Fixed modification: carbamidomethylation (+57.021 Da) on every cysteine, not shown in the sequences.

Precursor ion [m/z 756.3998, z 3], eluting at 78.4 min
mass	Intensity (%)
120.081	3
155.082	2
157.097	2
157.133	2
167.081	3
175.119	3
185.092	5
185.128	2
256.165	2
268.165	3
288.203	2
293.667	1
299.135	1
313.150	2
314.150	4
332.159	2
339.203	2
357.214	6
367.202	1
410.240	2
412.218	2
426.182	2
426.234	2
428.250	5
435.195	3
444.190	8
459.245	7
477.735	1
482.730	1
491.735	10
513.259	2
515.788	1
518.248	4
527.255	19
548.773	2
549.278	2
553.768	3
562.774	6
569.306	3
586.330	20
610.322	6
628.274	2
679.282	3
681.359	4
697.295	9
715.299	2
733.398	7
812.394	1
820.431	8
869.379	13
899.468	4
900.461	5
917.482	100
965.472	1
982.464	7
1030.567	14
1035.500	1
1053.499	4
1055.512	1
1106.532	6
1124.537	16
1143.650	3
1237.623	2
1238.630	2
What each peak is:
175.12	y1 +R
288.20	y2 +L
586.33	y5 +PSN
293.67	y5^2
733.40	y6 +F
367.20	y6^2
820.43	y7 +S
917.48	y8 +P
459.25	y8^2
1030.57	y9 +L
515.79	y9^2
1143.65	y10 +I
444.19	b5
628.27	b7 +PS
869.38	b10 +SPG
982.46	b11 +L
1053.50	b12 +A
1124.54	b13 +A
1237.62	b14 +I
569.31	y5-NH3
899.47	y8-H2O
900.46	y8-NH3
426.18	b5-H2O
697.30	b8-H2O
1035.50	b12-H2O
1106.53	b13-H2O
155.08	internal-PG
157.10	internal-PS-CO
157.13	internal-LA-CO
167.08	internal-PS-H2O
185.09	internal-PS
185.13	internal-LA
256.17	internal-LAA
268.17	internal-PGL
299.14	internal-PSN
313.15	internal-PGGT
314.15	internal-PSF-H2O
332.16	internal-PSF
339.20	internal-PGLA
410.24	internal-PGLAA
412.22	internal-PSNL
120.08	imm. F
1238.63	b14+i
Proposed peptide: MPGGTPSSPGLAAILPSFPSNLR (98%)
Bonds covered: 13 of 22
Source protein: Fatty acid oxidation complex subunit alpha (fadJ, A0A045IX35)
Location: 228-250
Order taken from the database: M1-T5, P6-S7, S8-G10, P19-N21

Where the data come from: Origin (species): Mycobacterium tuberculosis TBR27. Sample conditions: material: inner membrane domain fraction; medium: Middlebrook 7H9 with OADC. Protease used: trypsin. Measurements were performed with Q Exactive as the instrument.